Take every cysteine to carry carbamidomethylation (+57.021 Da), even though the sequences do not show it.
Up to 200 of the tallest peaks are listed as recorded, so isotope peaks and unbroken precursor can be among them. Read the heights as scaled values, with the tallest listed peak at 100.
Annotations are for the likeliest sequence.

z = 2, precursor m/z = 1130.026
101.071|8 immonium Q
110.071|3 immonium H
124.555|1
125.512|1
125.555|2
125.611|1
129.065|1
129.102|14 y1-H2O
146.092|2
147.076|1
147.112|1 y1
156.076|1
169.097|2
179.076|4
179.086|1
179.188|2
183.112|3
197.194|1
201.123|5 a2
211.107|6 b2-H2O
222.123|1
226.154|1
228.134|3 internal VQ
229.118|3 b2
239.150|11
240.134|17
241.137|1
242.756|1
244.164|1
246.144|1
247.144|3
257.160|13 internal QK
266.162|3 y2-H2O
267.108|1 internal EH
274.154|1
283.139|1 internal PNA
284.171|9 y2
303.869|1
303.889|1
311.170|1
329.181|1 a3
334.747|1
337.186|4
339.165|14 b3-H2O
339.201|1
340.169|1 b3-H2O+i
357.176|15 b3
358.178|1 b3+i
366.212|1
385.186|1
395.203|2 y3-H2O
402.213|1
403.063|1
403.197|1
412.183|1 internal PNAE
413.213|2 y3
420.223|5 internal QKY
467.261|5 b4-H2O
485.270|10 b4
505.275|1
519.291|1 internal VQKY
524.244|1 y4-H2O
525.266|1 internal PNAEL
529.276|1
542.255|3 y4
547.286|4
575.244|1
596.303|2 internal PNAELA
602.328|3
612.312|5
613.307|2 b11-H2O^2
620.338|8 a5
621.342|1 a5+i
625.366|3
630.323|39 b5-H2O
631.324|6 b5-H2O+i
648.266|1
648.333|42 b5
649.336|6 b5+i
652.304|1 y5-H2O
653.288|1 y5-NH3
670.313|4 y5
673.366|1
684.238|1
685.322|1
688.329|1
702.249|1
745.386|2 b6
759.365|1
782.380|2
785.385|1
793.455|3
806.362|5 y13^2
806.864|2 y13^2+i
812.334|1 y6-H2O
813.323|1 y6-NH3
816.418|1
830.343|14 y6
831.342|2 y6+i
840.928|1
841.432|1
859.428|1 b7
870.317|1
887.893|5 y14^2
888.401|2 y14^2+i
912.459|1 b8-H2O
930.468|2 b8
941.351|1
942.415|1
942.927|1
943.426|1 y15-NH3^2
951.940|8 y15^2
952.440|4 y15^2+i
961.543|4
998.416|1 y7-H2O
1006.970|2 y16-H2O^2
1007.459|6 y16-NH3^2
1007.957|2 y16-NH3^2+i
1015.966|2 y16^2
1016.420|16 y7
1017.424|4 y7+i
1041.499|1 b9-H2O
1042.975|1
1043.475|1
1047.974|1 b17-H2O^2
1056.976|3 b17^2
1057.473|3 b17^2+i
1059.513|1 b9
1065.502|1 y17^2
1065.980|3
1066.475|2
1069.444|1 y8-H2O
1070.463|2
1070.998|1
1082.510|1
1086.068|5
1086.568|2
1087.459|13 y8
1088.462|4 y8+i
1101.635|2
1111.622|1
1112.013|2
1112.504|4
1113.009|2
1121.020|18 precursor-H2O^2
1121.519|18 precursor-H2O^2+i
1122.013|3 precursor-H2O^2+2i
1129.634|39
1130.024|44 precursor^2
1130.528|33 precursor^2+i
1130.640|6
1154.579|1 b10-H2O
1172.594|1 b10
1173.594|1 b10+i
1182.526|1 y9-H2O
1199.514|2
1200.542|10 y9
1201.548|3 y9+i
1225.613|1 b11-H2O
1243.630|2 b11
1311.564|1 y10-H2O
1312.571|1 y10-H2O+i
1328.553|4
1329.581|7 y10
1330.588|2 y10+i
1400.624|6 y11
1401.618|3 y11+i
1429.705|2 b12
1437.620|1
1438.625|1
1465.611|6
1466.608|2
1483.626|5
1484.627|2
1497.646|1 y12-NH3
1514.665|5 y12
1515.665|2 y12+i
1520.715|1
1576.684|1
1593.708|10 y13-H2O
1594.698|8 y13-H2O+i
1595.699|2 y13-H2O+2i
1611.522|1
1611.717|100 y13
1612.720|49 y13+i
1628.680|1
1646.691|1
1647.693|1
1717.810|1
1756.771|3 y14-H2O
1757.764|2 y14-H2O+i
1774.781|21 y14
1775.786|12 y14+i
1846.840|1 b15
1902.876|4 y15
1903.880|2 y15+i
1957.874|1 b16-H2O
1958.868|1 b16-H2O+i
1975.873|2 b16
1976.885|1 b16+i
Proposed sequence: EVQKYPNAELAWCQEEHK, secure
Modified residues: only the fixed ones | Calculated mass: 2258.0426 Da | Protein match: 2-oxoglutarate dehydrogenase complex component E1 (OGDH, Q02218) | Protein positions: 944-961 | Neutral mass: 2258.037 Da

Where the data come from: Sample source (organism): Homo sapiens. Recorded for this sample: material: right atrium biopsy; clinical group: mitral valve regurgitation; fraction: 3. Protein cleavage by trypsin. Instrument: Q Exactive, HCD.